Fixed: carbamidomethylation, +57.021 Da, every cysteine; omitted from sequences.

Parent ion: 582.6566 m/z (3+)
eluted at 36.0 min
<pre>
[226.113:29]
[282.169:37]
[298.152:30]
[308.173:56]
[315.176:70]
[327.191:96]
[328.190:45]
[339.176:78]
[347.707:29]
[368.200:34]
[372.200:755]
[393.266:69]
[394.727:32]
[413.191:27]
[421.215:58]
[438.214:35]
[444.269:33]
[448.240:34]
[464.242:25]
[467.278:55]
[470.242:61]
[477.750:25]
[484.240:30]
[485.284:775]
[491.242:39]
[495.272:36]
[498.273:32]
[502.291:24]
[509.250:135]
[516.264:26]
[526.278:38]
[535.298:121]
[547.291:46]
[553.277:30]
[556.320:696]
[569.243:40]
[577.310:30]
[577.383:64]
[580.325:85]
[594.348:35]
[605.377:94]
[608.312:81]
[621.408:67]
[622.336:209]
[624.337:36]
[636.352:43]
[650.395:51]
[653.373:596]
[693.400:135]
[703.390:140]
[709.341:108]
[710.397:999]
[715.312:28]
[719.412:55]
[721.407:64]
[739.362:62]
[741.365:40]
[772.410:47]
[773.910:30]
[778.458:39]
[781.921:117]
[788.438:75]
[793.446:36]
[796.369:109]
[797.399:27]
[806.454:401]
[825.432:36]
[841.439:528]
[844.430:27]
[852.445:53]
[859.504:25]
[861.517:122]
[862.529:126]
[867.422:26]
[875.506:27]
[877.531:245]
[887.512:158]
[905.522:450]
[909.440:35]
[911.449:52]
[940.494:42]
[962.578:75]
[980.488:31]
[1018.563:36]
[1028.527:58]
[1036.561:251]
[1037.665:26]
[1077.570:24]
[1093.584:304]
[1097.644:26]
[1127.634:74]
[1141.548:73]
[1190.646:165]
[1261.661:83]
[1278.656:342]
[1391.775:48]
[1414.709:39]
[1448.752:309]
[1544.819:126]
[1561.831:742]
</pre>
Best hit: AIIGIHNSVMGPALGGT(-18.01)R
Confidence: very likely, 85%
Modified residues: dehydration on T17; Chemical formula: C76H128N24O21S; Precursor mass error: +4.2 ppm; Bond coverage: 12 of 17; Order taken from the database: A1-I2, G4-H6, G16-R18
Peak assignments: 298.152: y3-17, 308.173: internal-GIH, 315.176: y3, 327.191: y7(2+), 372.200: y4, 394.727: b8-18(2+), 467.278: y5-18, 485.284: y5, 547.291: b11(2+), 556.320: y6, 577.383: a6, 605.377: b6, 622.336: b13-18(2+), 636.352: y7-17, 653.373: y7, 710.397: y8, 719.412: b7, 772.410: y16-18(2+), 778.458: a8, 788.438: b8-18, 806.454: b8, 841.439: y9, 877.531: a9, 887.512: b9-18, 905.522: b9, 940.494: y10, 1018.563: b10-18, 1036.561: b10, 1093.584: b11, 1190.646: b12, 1261.661: b13, 1448.752: y15, 1544.819: y16-17, 1561.831: y16

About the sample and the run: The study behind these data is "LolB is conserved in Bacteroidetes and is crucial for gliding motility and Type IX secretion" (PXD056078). Sample source (organism): Flavobacterium johnsoniae. Protein cleavage by trypsin. Measured on timsTOF Pro.